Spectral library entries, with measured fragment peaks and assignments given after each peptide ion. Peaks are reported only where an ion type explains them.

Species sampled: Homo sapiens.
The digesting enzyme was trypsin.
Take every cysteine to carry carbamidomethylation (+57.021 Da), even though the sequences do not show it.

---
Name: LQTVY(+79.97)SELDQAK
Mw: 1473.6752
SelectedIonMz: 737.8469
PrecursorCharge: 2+
ms2:
- {mz: 325.188, intensity: 25, ann: "b3-H2O+"}
- {mz: 343.192, intensity: 13, ann: "b3+"}
- {mz: 424.247, intensity: 14, ann: "b4-H2O+"}
- {mz: 461.234, intensity: 18, ann: "y4+"}
- {mz: 574.323, intensity: 14, ann: "y5+"}
- {mz: 608.268, intensity: 22, ann: "y10-H2O++"}
- {mz: 672.292, intensity: 40, ann: "y11-H2O++"}
- {mz: 672.779, intensity: 16, ann: "y11-NH3++"}
- {mz: 681.298, intensity: 29, ann: "y11++"}
- {mz: 685.300, intensity: 14, ann: "b5+"}
- {mz: 703.361, intensity: 45, ann: "y6+"}
- {mz: 728.840, intensity: 100, ann: "precursor-H2O++"}
- {mz: 754.317, intensity: 13, ann: "b6-H2O+"}
- {mz: 790.395, intensity: 39, ann: "y7+"}
- {mz: 1033.419, intensity: 35, ann: "y8+"}
- {mz: 1132.485, intensity: 15, ann: "y9+"}
- {mz: 1233.542, intensity: 94, ann: "y10+"}
P(correct): 99%